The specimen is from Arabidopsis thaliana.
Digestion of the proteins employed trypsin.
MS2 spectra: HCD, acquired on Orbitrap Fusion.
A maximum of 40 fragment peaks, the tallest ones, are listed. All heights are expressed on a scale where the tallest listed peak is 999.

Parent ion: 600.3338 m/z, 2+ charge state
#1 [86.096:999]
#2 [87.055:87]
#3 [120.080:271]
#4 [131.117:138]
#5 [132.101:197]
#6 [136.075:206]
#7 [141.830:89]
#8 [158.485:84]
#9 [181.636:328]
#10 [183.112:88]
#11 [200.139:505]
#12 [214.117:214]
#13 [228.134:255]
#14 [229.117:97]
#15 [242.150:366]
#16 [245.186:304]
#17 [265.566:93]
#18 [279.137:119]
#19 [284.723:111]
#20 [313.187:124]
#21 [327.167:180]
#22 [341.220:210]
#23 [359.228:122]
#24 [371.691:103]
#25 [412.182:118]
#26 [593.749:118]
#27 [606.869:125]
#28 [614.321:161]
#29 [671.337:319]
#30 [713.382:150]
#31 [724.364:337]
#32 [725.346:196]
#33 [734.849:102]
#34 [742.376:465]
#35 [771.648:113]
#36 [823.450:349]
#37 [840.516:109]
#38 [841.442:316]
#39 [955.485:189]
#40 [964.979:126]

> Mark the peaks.
132.10 (y1 +L) | 245.19 (y2 +L) | 359.23 (y3 +N) | 242.15 (b2 +LQ) | 313.19 (b3 +A) | 671.34 (b6 +QTE) | 742.38 (b7 +A) | 841.44 (b8 +V) | 955.49 (b9 +N) | 341.22 (y3-18) | 724.36 (b7-18) | 725.35 (b7-17) | 200.14 (int NL-28) | 214.12 (int VN) | 228.13 (int NL) | 86.10 (imm. L/I) | 87.06 (imm. N)

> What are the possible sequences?
LQAQTEAVNLL (confident, 99%)

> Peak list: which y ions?
y1, y2 and y3.

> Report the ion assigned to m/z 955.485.
The ion b9 gives the peak at m/z 955.485; it corresponds to the first 9 residues (LQAQTEAVN), charge 1+.

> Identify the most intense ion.
m/z 86.096 is due to imm. L/I, that is, the immonium ion of leucine or isoleucine.

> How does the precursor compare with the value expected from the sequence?
-2.3 ppm, based on a calculated m/z of 600.3352.